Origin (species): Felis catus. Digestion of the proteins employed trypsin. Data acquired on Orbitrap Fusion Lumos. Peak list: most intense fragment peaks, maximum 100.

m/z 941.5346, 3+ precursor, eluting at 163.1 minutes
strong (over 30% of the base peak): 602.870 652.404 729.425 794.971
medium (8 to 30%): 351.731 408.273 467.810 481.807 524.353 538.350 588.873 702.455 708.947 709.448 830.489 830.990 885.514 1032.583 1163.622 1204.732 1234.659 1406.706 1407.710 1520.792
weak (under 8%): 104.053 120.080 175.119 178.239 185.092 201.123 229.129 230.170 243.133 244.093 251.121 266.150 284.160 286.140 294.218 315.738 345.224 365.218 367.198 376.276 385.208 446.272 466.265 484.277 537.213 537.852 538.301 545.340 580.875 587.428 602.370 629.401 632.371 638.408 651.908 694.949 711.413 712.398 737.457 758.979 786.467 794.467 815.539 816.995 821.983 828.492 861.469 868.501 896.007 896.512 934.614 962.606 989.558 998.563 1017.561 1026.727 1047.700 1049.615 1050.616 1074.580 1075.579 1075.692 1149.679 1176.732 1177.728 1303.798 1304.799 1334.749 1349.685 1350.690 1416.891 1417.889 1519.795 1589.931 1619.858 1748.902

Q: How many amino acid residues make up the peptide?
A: The peptide has 22 residues.

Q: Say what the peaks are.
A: b6 2+ 602.870, b7 2+ 652.404, b10 2+ 794.971, y7 729.425, y9 885.514, y10 1032.583, b5 2+ 538.350, b2 2+ 351.731, b11 2+ isotope 830.990, b4 2+ 481.807, y14 isotope 1407.710, b11 2+ 830.489, y14 1406.706, b8 2+ isotope 709.448, b6 1204.732, y11 1163.622, b3 2+ 408.273, y12 1234.659, b8 2+ 708.947, b2 702.455, b4 962.606, y1 175.119, b9 2+ 737.457, y8 828.492, b5 1075.692, y15 1519.795, y13 isotope 1350.690, y13 1349.685, b12 2+ isotope 896.512, b7 isotope 1304.799, int VLGD 385.208, b7 1303.798, b3 815.539, y7-NH3 712.398, whole tag 230.170, int VPS-H2O 266.150, y6 632.371, y4 446.272, Imm-F 120.080, int LGD 286.140, int PS 185.092, b1 587.428, y5 545.340, int GDA 244.093, a6 isotope 1177.728, b12 2+ 896.007, y7 2+ 365.218, a5 1047.700, y7-H2O 711.413, a6 1176.732, b8 isotope 1417.889, int LE 243.133, int VT 201.123, y2-NH3 229.129, b8 1416.891, b11-NH3 2+ 821.983, Imm-M 104.053, int PSVTV 484.277, int VPS 284.160, b1 2+ 294.218, y3 345.224, a4 934.614

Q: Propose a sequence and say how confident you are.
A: [TMT6plex]-K[TMT6plex]DLFLEVLGDAMFGVPSVTVAR
Certainty: 99%
Other possibilities: none in contention

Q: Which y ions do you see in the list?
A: y1, y3, y4, y5, y6, y7, y8, y9, y10, y11, y12, y13, y14 and y15.

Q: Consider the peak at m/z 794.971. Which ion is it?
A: The peak at m/z 794.971 comes from b10 2+, that is, the first 10 residues (KDLFLEVLGD), charge 2+.

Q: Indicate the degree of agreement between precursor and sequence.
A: The calculated m/z is 941.5345, so the error is +0.1 ppm.

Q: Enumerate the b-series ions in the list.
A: b1, b2, b3, b4, b5, b6, b7, b8, b9, b10, b11 and b12.